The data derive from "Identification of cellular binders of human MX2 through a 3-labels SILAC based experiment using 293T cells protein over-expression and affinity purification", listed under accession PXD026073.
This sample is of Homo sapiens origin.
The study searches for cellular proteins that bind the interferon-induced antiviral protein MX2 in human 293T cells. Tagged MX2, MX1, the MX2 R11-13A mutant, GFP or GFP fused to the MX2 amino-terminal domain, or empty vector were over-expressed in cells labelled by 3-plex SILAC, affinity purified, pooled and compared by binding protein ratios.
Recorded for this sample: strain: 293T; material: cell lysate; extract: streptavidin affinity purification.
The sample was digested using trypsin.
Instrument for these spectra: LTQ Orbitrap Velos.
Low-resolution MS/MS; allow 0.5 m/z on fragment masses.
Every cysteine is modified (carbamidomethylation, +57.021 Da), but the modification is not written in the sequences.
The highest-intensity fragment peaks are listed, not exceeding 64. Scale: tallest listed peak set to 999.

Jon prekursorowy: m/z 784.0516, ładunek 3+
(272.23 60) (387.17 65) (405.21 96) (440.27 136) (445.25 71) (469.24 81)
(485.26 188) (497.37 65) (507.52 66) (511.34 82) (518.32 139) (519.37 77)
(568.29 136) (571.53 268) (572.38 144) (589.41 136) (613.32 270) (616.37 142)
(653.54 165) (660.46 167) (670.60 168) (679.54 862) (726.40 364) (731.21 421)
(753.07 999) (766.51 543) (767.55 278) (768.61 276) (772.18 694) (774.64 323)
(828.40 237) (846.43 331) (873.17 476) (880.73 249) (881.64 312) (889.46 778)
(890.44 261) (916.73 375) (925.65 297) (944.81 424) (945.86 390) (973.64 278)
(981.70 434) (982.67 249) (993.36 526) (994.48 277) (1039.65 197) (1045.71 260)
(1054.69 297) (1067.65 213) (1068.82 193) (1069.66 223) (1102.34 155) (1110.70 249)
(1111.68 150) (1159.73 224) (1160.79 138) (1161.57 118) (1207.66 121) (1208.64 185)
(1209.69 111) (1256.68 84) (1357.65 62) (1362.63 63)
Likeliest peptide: ELIDDFIFPASNVYLQYM[+15.9949]R (prob. 0.99)
Error: -0.9 ppm | Share of listed intensity explained: 35% | Backbone bonds with an ion: 8 of 18 | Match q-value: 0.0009 | Organism: Homo sapiens | Neutral mass: 2349.133 Da | Order taken from the database: E1-L2, I3-I7, P9-N12, Y17-R19
Peaks accounted for: y6 2+ (445.25) | y3 (485.26) | b8 2+ (497.37) | b5-H2O (568.29) | y4 (613.32) | y11 2+ (679.54) | y5 (726.40) | b13 2+ (731.21) | y12 2+ (753.07) | b7-H2O (828.40) | b7 (846.43) | y6 (889.46) | y6 isotope (890.44) | y17-H2O 2+ (1045.71) | y17 2+ (1054.69) | y11 (1357.65) | b12 (1362.63)